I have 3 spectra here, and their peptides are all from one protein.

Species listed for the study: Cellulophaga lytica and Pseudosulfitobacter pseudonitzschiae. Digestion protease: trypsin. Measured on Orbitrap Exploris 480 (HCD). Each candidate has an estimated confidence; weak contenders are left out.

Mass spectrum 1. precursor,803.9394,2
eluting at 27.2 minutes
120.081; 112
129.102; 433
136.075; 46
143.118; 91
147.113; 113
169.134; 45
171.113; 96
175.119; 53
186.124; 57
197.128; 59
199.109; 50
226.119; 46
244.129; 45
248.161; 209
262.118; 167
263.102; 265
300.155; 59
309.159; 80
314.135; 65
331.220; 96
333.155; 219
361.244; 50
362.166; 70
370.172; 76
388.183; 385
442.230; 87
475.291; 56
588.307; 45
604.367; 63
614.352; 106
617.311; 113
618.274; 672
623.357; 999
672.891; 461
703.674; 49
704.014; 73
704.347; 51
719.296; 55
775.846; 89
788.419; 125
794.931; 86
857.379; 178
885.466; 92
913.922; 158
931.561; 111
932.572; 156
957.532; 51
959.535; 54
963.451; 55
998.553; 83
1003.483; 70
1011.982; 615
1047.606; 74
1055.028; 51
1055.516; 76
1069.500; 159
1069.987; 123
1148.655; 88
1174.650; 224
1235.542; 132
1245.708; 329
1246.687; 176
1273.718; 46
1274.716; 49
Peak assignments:
ion	m/z
y1	147.11
y2	248.16
y3	361.24
y6	604.37
y9	932.57
y10	1047.61
y11	1148.66
y12	1245.71
y12(2+)	623.36
y13(2+)	672.89
b2	263.10
b11(2+)	588.31
y1-18	129.10
y12-18(2+)	614.35
precursor-18(2+)	794.93
int(TAA-18)	226.12
int(TAA)	244.13
int(PTD)	314.14
int(PTDK)	442.23
imm(F)	120.08
Rank 1: FDVPTDKTVTAAITK (99%)

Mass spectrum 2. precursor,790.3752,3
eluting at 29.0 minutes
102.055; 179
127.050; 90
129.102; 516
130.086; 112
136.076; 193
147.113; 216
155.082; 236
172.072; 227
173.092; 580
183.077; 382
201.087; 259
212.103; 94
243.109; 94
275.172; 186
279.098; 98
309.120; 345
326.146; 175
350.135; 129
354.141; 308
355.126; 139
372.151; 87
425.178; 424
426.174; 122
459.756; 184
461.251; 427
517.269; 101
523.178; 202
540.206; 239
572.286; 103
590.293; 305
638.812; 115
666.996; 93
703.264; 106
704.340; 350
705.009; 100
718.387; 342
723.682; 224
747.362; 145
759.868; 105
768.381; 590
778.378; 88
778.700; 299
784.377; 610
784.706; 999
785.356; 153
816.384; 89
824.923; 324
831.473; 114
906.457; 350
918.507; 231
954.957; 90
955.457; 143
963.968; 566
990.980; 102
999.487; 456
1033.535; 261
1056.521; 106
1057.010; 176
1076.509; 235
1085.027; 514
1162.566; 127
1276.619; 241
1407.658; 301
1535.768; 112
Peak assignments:
ion	m/z
y1	147.11
y3	275.17
y4	461.25
y5	590.29
y6	718.39
y7	831.47
y8	918.51
y8(2+)	459.76
y9	1033.54
y9(2+)	517.27
y10	1162.57
y11	1276.62
y11(2+)	638.81
y12	1407.66
y12(2+)	704.34
y13	1535.77
y13(2+)	768.38
y14(2+)	824.92
y15(2+)	906.46
y16(2+)	963.97
y17(2+)	999.49
y19(2+)	1085.03
y19(3+)	723.68
y20(3+)	747.36
b2	201.09
b4	372.15
y1-18	129.10
y1-17	130.09
y5-18	572.29
y13-17(2+)	759.87
y16-18(2+)	954.96
y16-17(2+)	955.46
y17-17(2+)	990.98
y19-17(2+)	1076.51
b2-18	183.08
b4-18	354.14
b4-17	355.13
b5-18	425.18
b6-18	540.21
b7-18	703.26
a1	102.06
a2	173.09
precursor-18(3+)	784.38
precursor-17(3+)	784.71
int(GN)	172.07
int(AGN)	243.11
int(DY)	279.10
int(ADY)	350.14
imm(Y)	136.08
Rank 1: EAGNADYIKMNEDSLKEWGAK (99%)

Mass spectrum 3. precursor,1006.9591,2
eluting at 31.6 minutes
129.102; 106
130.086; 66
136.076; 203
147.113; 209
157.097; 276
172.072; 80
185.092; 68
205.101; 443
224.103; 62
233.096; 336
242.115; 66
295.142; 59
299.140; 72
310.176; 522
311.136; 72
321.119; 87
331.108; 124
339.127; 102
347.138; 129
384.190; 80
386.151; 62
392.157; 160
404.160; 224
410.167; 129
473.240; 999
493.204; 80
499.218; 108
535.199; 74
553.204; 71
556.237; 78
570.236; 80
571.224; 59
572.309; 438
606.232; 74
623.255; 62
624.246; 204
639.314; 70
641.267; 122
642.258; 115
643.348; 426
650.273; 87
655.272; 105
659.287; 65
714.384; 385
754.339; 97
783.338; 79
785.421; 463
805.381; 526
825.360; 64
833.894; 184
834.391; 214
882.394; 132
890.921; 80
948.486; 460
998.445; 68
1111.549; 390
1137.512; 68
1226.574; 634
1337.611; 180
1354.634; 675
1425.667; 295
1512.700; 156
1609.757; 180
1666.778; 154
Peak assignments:
ion	m/z
y1	147.11
y2	310.18
y3	473.24
y4	572.31
y5	643.35
y6	714.38
y7	785.42
y8	948.49
y9	1111.55
y10	1226.57
y11	1354.63
y12	1425.67
y13	1512.70
y14	1609.76
y14(2+)	805.38
y15	1666.78
y15(2+)	833.89
y16(2+)	890.92
b2	233.10
b3	347.14
b4	404.16
b7	659.29
y1-18	129.10
y1-17	130.09
y11-17	1337.61
y16-17(2+)	882.39
b4-18	386.15
b6-18	570.24
b6-17	571.22
b7-18	641.27
b7-17	642.26
a2	205.10
precursor-17(2+)	998.45
int(PS-28)	157.10
int(NG)	172.07
int(PS)	185.09
int(GPS-18)	224.10
int(GPS)	242.12
int(PSAQ)	384.19
int(PSAQD)	499.22
imm(Y)	136.08
y15(2+) 13C	834.39
Rank 1: TMNGPSAQDYYAAAVYYK (99%)

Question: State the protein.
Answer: Uncharacterized protein (Celly_3159, F0RE21, Cellulophaga lytica).

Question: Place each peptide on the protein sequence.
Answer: FDVPTDKTVTAAITK (172-186), TMNGPSAQDYYAAAVYYK (187-204), EAGNADYIKMNEDSLKEWGAK (261-281).

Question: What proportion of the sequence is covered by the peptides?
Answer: 54 of its 281 residues (19%).